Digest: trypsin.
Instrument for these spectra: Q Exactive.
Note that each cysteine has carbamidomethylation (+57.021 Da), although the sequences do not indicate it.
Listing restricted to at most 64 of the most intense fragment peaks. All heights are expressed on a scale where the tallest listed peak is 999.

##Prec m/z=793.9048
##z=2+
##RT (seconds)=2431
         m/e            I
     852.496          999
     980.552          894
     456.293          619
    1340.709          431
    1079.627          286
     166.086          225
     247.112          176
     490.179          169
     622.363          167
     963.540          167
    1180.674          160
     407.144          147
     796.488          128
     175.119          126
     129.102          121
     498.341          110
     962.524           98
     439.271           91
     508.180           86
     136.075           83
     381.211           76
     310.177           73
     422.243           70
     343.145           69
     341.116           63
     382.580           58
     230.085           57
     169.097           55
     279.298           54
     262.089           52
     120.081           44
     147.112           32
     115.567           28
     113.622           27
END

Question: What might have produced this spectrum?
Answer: VM[Oxidation]CTVQGPIEPALR [0.99]

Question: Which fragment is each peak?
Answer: 852.496 = y8; 980.552 = y9; 456.293 = y4; 1340.709 = y12; 1079.627 = y10; 247.112 = b2; 490.179 = b4-H2O; 963.540 = y9-NH3; 1180.674 = y11; 407.144 = b3; 175.119 = y1; 439.271 = y4-NH3; 343.145 = b3-CH4SO; 169.097 = int PA

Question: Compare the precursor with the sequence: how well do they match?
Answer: The calculated m/z comes out at 793.9051, for an error of -0.4 ppm.

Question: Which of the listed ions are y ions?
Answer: y1, y4, y8, y9, y10, y11 and y12.

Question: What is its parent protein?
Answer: Ribosomal RNA-processing protein 41 (CAALFM_C402090CA, Q5AMR4), residues 46 to 59.